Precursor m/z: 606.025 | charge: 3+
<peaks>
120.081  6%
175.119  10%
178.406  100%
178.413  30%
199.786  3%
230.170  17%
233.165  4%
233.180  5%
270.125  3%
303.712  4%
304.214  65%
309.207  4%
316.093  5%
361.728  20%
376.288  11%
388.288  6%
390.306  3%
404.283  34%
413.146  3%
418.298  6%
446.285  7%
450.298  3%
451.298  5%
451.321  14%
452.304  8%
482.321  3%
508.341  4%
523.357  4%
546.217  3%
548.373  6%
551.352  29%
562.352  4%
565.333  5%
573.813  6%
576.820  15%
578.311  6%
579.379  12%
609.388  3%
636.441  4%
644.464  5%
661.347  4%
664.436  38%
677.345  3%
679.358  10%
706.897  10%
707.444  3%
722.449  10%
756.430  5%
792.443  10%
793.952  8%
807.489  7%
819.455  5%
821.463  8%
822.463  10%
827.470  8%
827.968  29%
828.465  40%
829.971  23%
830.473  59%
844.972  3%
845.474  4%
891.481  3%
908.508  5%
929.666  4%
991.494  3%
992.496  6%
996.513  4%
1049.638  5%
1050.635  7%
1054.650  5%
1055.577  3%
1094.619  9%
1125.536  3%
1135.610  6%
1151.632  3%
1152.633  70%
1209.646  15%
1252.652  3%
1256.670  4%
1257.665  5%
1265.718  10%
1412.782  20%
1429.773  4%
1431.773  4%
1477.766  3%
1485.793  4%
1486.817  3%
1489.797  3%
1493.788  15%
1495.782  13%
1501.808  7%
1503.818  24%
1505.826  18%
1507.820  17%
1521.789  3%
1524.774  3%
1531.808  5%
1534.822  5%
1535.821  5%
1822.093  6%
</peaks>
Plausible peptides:
1. (+304.21)-VFLPFADDK(+304.21)R 0.99
PTMs: a TMTpro tag on the N-terminus and a TMTpro tag on K9; Molecular formula: C73[13C]14H136N16[15N]4O21; Theoretical neutral mass: 1815.0540 Da; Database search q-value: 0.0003; Protein: X-ray repair cross-complementing protein 6 (XRCC6, P12956); Taxon: Homo sapiens
Identified fragments: 175.119 = y1; 304.214 = y2^2+; 722.449 = y3; 361.728 = y3^2+; 908.508 = y5; 1055.577 = y6; 1152.633 = y7; 576.820 = y7^2+; 1265.718 = y8; 1412.782 = y9; 706.897 = y9^2+; 404.283 = b1; 551.352 = b2; 664.436 = b3; 1094.619 = b7; 1209.646 = b8; 891.481 = y5-NH3; 1135.610 = y7-NH3; 376.288 = a1; 523.357 = a2; 636.441 = a3; 546.217 = internal PFADD; 120.081 = immonium F

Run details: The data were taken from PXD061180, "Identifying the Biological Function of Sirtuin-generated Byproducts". The sample analysed here came from Homo sapiens. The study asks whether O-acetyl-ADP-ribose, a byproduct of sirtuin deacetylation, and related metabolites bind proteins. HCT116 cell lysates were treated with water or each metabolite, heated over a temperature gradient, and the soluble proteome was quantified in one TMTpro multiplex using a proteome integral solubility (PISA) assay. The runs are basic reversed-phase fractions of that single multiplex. Sample conditions: strain: HCT116; material: cell lysate; extract: soluble fraction after 48-58 °C heat gradient; multiplexed treatments: water control, O-acetyl-ADP-ribose, ADP-ribose, nicotinamide, NAD, AMP (1 mM each). Protease: trypsin. Instrument = Orbitrap Fusion Lumos; fragmentation = HCD.